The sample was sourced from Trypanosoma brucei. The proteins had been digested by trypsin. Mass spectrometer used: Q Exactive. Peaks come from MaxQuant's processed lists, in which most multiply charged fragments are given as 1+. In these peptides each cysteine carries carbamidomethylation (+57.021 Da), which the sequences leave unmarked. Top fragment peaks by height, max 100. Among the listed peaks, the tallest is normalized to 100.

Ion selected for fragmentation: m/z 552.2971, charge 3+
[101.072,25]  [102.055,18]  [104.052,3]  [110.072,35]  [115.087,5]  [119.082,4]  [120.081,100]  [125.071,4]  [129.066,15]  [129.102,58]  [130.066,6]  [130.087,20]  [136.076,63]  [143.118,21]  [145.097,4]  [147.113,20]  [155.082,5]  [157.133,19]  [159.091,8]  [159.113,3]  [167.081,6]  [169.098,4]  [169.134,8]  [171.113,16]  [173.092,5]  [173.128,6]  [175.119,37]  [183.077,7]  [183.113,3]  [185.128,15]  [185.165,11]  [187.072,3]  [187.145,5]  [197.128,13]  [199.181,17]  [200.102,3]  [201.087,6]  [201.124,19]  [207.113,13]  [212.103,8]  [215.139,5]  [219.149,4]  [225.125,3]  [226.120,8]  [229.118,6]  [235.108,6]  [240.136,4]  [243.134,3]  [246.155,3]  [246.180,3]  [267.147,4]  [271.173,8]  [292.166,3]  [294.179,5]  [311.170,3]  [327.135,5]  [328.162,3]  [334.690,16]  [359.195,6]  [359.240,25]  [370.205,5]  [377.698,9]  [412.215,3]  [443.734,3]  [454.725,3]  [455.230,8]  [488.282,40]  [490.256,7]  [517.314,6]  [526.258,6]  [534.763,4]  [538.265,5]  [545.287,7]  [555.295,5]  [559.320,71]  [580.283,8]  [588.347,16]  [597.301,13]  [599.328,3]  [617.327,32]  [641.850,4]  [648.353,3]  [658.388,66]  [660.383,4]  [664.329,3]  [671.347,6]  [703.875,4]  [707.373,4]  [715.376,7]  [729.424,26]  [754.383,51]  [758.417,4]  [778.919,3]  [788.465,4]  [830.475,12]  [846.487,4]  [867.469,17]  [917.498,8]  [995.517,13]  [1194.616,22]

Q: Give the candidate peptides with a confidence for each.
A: PNDKAAVETAVAEAIR (confidence 0.99)

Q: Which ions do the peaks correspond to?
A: 102.055 [imm(E)], 175.119 [y1], 212.103 [b2], 271.173 [y2-NH3], 327.135 [b3], 359.240 [y3], 454.725 [b9-H2O²⁺], 455.230 [b4], 488.282 [y4], 526.258 [b5], 559.320 [y5], 597.301 [b6], 658.388 [y6], 729.424 [y7], 830.475 [y8]

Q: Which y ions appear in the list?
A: y1, y3, y4, y5, y6, y7 and y8.